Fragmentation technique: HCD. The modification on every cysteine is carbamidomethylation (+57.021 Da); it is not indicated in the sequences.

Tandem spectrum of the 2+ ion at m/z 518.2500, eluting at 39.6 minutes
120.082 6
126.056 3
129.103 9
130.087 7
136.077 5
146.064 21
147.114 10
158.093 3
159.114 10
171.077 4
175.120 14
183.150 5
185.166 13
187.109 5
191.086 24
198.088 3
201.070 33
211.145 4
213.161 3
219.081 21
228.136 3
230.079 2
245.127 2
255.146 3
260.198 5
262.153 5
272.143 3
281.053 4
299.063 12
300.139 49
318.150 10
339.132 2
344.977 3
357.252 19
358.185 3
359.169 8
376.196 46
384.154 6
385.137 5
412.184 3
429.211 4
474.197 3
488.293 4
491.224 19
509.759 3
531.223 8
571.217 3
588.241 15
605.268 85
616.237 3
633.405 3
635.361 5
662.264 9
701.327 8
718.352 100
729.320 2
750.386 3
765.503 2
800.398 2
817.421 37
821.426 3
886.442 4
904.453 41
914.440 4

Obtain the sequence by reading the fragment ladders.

For precursor m/z 518.2500 and charge 2+: neutral mass 1034.485 Da.

The y ions, taken from the C-terminus, build up from water plus a proton (19.018):
y1 175.120: +156.102 = R
y2 262.153: +87.033 = S
y3 376.196: +114.043 = N
y4 491.224: +115.028 = D
y5 605.268: +114.044 = N
y6 718.352: +113.084 = L/I
y7 817.421: +99.069 = V
y8 904.453: +87.032 = S
Remaining mass between the last y ion and MH+: 131.04 = M

The b ladder begins at 1.007 (a proton) and is read from the N-terminus:
b2 219.081: +218.074 = tentatively A + M(+15.99), or M + S, order unknown
b3 318.150: +99.069 = V

The peptide that matches is MSVLNDNSR, with a calculated mass of 1034.481 Da. Caveat: nothing in these steps tells L from I.

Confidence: 99%
Ions assigned:
- 158.093: y1-NH3
- 159.114: internal-SV-CO
- 175.120: y1
- 185.166: internal-VL-CO
- 187.109: internal-SV
- 191.086: a2
- 201.070: b2-H2O
- 213.161: internal-VL
- 219.081: b2
- 228.136: internal-LN
- 230.079: internal-ND
- 245.127: y2-NH3
- 262.153: y2
- 300.139: b3-H2O
- 318.150: b3
- 358.185: y3-H2O
- 359.169: y3-NH3
- 376.196: y3
- 474.197: y4-NH3
- 491.224: y4
- 588.241: y5-NH3
- 605.268: y5
- 701.327: y6-NH3
- 718.352: y6
- 800.398: y7-NH3
- 817.421: y7
- 886.442: y8-H2O
- 904.453: y8